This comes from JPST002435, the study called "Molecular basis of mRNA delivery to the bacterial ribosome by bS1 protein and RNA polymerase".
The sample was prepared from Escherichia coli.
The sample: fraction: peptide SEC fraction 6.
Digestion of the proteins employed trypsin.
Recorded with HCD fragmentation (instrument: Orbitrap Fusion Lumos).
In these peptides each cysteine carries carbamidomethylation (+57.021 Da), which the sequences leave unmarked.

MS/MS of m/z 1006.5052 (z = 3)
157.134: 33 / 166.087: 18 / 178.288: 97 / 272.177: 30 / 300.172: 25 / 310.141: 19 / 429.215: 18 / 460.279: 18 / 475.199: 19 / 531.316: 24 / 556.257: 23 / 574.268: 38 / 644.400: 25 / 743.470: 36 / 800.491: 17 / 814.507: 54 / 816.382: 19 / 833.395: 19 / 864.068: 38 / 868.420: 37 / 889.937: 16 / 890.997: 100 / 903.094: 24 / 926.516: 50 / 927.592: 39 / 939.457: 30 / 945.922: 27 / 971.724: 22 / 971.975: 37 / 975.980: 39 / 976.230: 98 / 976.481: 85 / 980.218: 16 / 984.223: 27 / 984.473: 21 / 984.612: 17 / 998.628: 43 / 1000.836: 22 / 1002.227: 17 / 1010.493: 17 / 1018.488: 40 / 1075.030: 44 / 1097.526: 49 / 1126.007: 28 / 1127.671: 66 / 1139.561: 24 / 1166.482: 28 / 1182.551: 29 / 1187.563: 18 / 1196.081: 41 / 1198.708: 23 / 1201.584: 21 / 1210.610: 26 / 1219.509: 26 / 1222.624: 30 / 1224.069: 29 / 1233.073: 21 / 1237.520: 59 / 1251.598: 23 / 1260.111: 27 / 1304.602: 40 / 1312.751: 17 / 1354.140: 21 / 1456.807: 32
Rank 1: GMNTAVGDE[Methyl]GGYAPNLGSNAEALAVIAE[Methyl]AVK
P(correct): 60%
Close rivals: GMNTAVGD[Methyl]EGGYAPNLGSNAEALAVIAE[Methyl]AVK (25%)
Localization is not certain.
Source protein: Enolase (eno, P0A6Q1); Residues: 201-231; Taxon: Escherichia coli; Neutral mass: 3016.494 Da
Ion assignments (best match): 460.28: y(4); 475.20: b(5); 531.32: y(5); 556.26: b(6)-18; 574.27: b(6); 644.40: y(6); 743.47: y(7); 814.51: y(8); 891.00: y(18)(2+); 926.52: y(19)(2+); 927.59: y(9); 998.63: y(10); 1000.84: precursor-17(3+); 1127.67: y(11); 1166.48: b(12); 1198.71: y(12); 1219.51: b(13)-18; 1222.62: y(25)(2+); 1237.52: b(13); 1312.75: y(13); 1456.81: y(15)